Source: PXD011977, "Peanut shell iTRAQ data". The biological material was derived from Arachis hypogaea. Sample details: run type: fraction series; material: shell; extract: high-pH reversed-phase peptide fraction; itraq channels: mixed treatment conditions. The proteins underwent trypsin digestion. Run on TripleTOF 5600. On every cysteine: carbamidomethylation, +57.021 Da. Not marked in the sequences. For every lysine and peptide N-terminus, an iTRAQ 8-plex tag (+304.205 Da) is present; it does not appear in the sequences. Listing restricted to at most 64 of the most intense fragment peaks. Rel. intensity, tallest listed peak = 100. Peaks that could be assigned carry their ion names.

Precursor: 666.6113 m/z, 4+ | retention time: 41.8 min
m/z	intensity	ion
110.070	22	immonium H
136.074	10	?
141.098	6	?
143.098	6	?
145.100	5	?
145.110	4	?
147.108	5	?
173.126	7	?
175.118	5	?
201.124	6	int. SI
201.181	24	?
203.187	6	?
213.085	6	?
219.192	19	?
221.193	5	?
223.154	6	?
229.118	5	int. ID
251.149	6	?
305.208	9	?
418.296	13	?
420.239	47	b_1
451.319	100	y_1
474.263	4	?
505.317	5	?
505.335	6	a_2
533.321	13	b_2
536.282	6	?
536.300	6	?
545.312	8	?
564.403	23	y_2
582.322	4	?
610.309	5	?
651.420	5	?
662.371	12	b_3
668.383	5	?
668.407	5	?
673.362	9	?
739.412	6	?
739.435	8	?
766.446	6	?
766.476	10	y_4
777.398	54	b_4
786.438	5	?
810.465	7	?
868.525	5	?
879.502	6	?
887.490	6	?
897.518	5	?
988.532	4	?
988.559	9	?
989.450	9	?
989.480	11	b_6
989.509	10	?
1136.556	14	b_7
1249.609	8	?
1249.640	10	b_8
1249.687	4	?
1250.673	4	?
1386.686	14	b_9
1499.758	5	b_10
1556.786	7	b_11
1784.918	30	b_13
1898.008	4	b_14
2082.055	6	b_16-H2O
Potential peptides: {"DIEDPDFIHIGIDIN(+0.98)SIK": "55%", "DIEDPDFIHIGIDINSIK selected as M+1": "40%"}
Source protein: Legume lectin domain-containing protein (Ahy_A07g036498, A0A445CGD5)
Residues: 134-151